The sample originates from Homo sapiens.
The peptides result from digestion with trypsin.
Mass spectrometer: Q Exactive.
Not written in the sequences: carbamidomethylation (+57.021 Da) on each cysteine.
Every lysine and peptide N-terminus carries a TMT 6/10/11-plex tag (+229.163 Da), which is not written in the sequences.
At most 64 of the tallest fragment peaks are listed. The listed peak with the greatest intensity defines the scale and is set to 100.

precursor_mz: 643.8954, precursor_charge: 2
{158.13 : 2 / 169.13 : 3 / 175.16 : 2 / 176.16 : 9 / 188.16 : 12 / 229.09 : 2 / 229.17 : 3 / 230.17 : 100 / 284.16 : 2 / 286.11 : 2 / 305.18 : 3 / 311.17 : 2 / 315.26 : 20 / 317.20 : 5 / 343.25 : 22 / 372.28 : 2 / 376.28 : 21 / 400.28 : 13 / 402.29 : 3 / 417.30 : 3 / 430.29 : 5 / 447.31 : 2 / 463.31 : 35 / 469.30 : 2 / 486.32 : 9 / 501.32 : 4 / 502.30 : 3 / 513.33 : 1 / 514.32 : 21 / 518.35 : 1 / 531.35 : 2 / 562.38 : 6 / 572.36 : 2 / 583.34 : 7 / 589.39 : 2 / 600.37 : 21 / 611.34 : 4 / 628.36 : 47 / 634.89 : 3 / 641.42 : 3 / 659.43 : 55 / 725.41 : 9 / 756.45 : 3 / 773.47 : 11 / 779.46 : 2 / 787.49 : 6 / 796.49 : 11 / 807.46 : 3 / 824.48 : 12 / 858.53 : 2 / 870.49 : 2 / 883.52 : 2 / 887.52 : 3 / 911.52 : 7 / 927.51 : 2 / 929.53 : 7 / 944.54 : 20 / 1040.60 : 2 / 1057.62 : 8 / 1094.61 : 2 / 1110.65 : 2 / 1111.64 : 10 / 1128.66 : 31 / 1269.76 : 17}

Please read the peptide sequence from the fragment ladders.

The precursor's neutral mass is 1285.776 Da, given m/z 643.8954 and charge 2+.

Series: y; read from: C-terminus; start: water plus a proton (19.018):
y1 376.28: +357.26 = K(+229.16)
y2 463.31: +87.03 = S
y3 562.38: +99.07 = V
y4 659.43: +97.05 = P
y5 773.47: +114.04 = N
y6 887.52: +114.05 = N
y7 944.54: +57.02 = G
From the end of the y ladder to the whole peptide (MH+): 342.24 = L/I with the terminal +229.16

Reading from the N-terminal end, the b series starts at a proton (1.007):
b1 343.25: +342.24 = L/I with the terminal +229.16
b2 400.28: +57.03 = G
b3 514.32: +114.04 = N
b4 628.36: +114.04 = N
b5 725.41: +97.05 = P
b6 824.48: +99.07 = V
b7 911.52: +87.04 = S
Whole peptide (MH+, less water) minus the last b ion: 357.25 = K(+229.16)

The peptide matched here is LGNNPVSK; its mass is calculated as 1285.776 Da. These steps cannot tell L from I.

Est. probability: 0.99
Interpreted peaks: int(NN) at 229.09 | tag ion at 230.17 | int(PVS) at 284.16 | int(GNN) at 286.11 | int(NPV) at 311.17 | a1 at 315.26 | b1 at 343.25 | a2 at 372.28 | y1 at 376.28 | b2 at 400.28 | y2 at 463.31 | a3 at 486.32 | b3 at 514.32 | y3 at 562.38 | a4 at 600.37 | b4-NH3 at 611.34 | b4 at 628.36 | precursor-H2O++ at 634.89 | y4-H2O at 641.42 | y4 at 659.43 | b5 at 725.41 | y5-NH3 at 756.45 | y5 at 773.47 | a6 at 796.49 | b6-NH3 at 807.46 | b6 at 824.48 | y6-NH3 at 870.49 | a7 at 883.52 | y6 at 887.52 | b7 at 911.52 | y7-NH3 at 927.51 | y7 at 944.54